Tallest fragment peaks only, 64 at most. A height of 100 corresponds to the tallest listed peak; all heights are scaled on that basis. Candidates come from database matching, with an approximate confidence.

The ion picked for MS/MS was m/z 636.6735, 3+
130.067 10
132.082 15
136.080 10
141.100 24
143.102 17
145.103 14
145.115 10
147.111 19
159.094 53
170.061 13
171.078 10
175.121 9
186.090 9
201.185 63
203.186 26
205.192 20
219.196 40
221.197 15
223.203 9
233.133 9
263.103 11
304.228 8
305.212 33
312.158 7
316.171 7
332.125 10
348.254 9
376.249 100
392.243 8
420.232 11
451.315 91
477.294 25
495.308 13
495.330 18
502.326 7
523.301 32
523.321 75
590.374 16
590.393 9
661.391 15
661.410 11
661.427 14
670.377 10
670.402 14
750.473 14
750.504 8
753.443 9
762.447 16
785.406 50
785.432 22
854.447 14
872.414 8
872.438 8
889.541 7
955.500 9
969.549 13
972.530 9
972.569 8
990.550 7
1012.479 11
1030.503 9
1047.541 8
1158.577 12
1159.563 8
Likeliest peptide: [iTRAQ8plex]-AFFDSTGQLWK[iTRAQ8plex]
Match confidence: confident, 99%
Calculated mass: 1907.0403 Da
Mass error: -21.8 ppm
Bonds covered: 8 of 10
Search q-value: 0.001
Neutral mass: 1906.999 Da
Residues whose order the peaks leave open: T6-G7, L9-W10
Fragment annotation:
b1	376.249
y1	451.315
b2	523.321
immonium W	159.094
b4	785.406
tag ion	305.212
y3	750.473
b8	1158.577
b3	670.377
a1	348.254
b7	1030.503
b5	872.438

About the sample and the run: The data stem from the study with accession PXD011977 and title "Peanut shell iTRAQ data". Origin (species): Arachis hypogaea. Experimental condition: run type: fraction series; material: shell; extract: high-pH reversed-phase peptide fraction; itraq channels: mixed treatment conditions. Digestion: trypsin. Instrument of acquisition: TripleTOF 5600.